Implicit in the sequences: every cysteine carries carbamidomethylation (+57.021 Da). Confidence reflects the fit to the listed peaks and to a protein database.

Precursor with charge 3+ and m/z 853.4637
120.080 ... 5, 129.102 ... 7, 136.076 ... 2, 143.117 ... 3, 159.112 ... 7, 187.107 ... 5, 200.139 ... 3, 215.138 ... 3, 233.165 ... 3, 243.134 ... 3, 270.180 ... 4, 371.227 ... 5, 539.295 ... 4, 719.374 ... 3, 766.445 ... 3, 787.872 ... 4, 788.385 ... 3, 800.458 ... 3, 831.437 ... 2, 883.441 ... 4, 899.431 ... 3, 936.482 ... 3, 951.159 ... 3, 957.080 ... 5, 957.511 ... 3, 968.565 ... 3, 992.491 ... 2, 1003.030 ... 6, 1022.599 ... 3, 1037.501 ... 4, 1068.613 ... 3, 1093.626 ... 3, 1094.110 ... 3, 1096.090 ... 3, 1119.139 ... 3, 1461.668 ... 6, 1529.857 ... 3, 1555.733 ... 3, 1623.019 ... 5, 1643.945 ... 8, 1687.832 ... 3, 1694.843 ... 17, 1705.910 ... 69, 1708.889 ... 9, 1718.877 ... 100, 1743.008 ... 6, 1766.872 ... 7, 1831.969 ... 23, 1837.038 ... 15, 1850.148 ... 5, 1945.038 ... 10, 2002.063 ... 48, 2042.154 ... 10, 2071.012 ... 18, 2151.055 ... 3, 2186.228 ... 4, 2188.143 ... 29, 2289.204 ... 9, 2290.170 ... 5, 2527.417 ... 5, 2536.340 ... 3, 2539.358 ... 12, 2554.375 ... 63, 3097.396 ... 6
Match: GVLTWGLLPGPYSLGEPQKNIYR - 90%
Chemical formula: C120H184N30O32
Precursor error: -0.0 ppm
Backbone bonds with an ion: 6 of 22
Protein: Protein misato homolog 1 (Msto1, Q2YDW2)
Position in protein: 243-265
Protein's organism: Mus musculus
Precursor neutral mass: 2557.369 Da
Order not shown by the fragments: G1-L3, P9-R23
Fragment annotation:
1718.877 y15
2002.063 y18
2188.143 y19
1831.969 y16
1945.038 y17
2289.204 y20
129.102 a2
371.227 b4
539.295 b5-H2O
270.180 b3
136.076 imm Y

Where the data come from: The study covers Homo sapiens and Mus musculus. Sample conditions: method: HCD, Orbitrap MS/MS peak list (MaxQuant). Proteins were proteolysed with trypsin. The peak lists were processed by MaxQuant, which moves fragments of known charge to their 1+ m/z.